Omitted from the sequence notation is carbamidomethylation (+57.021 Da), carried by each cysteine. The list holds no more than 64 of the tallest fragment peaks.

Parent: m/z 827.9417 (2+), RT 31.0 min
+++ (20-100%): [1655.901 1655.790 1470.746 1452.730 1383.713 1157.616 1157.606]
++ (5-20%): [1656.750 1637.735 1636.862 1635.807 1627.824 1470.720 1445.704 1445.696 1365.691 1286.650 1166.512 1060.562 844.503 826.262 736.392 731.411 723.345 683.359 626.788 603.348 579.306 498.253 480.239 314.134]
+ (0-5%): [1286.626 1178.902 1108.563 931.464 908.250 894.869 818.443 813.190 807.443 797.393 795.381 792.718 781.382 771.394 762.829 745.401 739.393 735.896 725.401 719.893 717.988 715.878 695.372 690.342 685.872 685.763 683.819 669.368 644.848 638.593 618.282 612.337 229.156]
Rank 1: IASPEPSEIQQSQIK
How sure: firm
PTMs: none | Calculated monoisotopic mass: 1653.8574 Da | Precursor error: +6.9 ppm | Backbone bonds with an ion: 9 of 14 | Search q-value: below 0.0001 | Observed mass: 1653.869 Da | Stretches of unproven order: S7-E8, Q11-K15
Ion assignments: int. SPE = 314.134, b5-H2O = 480.239, b5 = 498.253, y10++ = 579.306, y5 = 603.348, y12-H2O++ = 683.359, y6 = 731.411, y14++ = 771.394, y7 = 844.503, y9 = 1060.562, y10 = 1157.616, y11 = 1286.650, y12-H2O = 1365.691, y12 = 1383.713, y13-H2O = 1452.730, y13 = 1470.746

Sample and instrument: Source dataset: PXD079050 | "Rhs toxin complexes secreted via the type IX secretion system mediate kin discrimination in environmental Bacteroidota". The sample material stems from Chryseobacterium nematophagum. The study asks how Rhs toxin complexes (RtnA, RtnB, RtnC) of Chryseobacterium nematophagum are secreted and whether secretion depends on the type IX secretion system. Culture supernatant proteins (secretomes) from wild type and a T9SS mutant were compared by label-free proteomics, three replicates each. Sample details: material: culture supernatant (secreted proteins); time: overnight culture; extract: TCA precipitation. Enzyme: trypsin. Mass spectrometer: timsTOF HT.